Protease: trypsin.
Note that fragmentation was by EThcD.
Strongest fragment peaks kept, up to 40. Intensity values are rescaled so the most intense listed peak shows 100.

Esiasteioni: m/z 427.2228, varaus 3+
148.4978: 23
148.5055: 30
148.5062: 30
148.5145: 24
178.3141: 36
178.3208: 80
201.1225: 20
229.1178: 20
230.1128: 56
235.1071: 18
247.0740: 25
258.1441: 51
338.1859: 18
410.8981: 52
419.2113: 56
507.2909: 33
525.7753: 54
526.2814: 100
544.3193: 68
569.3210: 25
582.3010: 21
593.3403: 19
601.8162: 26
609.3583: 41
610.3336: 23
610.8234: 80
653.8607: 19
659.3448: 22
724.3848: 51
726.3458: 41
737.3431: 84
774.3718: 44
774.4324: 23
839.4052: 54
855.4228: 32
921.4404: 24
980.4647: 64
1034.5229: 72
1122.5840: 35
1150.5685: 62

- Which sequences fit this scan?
  TQLFDDKDLGK, probability 99%

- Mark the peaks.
  737.3431: c6
1034.5229: z9
544.3193: z5
980.4647: c8
1150.5685: c10
230.1128: b2
525.7753: y9^2
774.3718: z7
507.2909: c4
921.4404: z8
659.3448: z6
338.1859: y6^2

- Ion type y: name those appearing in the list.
  y6 and y9.

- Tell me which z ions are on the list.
  z5, z6, z7, z8 and z9.